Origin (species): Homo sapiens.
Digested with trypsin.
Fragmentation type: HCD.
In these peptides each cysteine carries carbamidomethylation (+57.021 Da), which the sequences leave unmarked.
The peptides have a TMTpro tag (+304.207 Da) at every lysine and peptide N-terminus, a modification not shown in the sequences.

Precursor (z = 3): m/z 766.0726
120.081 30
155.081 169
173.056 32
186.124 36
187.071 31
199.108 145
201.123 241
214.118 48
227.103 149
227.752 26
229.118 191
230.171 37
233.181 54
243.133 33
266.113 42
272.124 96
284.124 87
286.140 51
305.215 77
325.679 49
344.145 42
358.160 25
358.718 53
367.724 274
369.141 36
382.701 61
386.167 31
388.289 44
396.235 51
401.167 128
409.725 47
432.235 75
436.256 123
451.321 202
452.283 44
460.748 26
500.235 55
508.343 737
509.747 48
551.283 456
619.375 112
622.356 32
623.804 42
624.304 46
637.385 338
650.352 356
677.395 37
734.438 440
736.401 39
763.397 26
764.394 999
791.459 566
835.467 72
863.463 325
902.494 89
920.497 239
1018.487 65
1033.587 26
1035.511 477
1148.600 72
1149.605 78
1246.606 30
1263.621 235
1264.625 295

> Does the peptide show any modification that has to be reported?
Nope.

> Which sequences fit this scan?
MDVNVGDIDIEGPEGK (prob. 0.99)

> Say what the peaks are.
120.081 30 unassigned
155.081 169 int. GP
173.056 32 int. GD
186.124 36 int. VN-28
187.071 31 int. EG
199.108 145 int. PE-28
201.123 241 int. DI-28
214.118 48 int. VN
227.103 149 int. PE
227.752 26 unassigned
229.118 191 int. DI
230.171 37 unassigned
233.181 54 unassigned
243.133 33 int. IE
266.113 42 int. EGP-18
272.124 96 int. VGD
284.124 87 int. EGP
286.140 51 int. GDI
305.215 77 tag ion
325.679 49 unassigned
344.145 42 int. DID
358.160 25 int. DIE
358.718 53 y(4)-18^2
367.724 274 y(4)^2
369.141 36 unassigned
382.701 61 unassigned
386.167 31 int. NVGD
388.289 44 unassigned
396.235 51 y(5)^2
401.167 128 int. GDID
409.725 47 unassigned
432.235 75 unassigned
436.256 123 b(1)
451.321 202 y(1)
452.283 44 unassigned
460.748 26 unassigned
500.235 55 unassigned
508.343 737 y(2)
509.747 48 unassigned
551.283 456 b(2)
619.375 112 y(3)-18
622.356 32 a(3)
623.804 42 unassigned
624.304 46 unassigned
637.385 338 y(3)
650.352 356 b(3)
677.395 37 unassigned
734.438 440 y(4)
736.401 39 a(4)
763.397 26 unassigned
764.394 999 b(4)
791.459 566 y(5)
835.467 72 a(5)
863.463 325 b(5)
902.494 89 y(6)-18
920.497 239 unassigned
1018.487 65 b(7)-17
1033.587 26 y(7)
1035.511 477 b(7)
1148.600 72 b(8)
1149.605 78 b(8) M+1
1246.606 30 b(9)-17
1263.621 235 b(9)
1264.625 295 b(9) M+1

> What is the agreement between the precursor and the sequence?
Compared with the calculated m/z (766.0711), the error amounts to +2.0 ppm.

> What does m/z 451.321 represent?
The ion y(1) gives the peak at m/z 451.321; it corresponds to the last residue (K), charge 1+.